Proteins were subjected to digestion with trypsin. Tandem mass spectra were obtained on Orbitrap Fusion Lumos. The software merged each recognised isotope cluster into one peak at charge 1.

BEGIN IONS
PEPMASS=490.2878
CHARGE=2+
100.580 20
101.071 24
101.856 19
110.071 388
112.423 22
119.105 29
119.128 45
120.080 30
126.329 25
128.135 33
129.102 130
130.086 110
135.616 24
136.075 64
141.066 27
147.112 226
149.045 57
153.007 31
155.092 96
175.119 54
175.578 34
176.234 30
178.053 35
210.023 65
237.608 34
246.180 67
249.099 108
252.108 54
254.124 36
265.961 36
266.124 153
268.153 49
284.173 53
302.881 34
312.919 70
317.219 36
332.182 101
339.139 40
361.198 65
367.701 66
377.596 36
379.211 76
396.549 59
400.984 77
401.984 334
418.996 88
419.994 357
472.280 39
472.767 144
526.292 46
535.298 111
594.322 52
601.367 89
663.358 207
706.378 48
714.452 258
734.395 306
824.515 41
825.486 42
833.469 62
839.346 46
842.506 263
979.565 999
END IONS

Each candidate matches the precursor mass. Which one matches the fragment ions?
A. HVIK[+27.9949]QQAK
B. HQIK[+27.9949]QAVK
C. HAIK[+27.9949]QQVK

Select B (HQIK[+27.9949]QAVK). Ion types: b and y; matched: 3 for A, 15 for B and 6 for C.

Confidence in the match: 0.90
Explained peaks: 979.565 [parent], 110.071 [imm(H)], 734.395 [b6], 842.506 [y7], 714.452 [y6], 147.112 [y1], 663.358 [b5], 266.124 [b2], 129.102 [y1-H2O], 535.298 [b4], 130.086 [y1-NH3], 249.099 [b2-NH3], 332.182 [b5(2+)], 601.367 [y5], 379.211 [b3], 246.180 [y2], 367.701 [b6(2+)], 361.198 [b3-H2O], 833.469 [b7], 268.153 [b4(2+)], 825.486 [y7-NH3], 317.219 [y3], 101.071 [imm(Q)]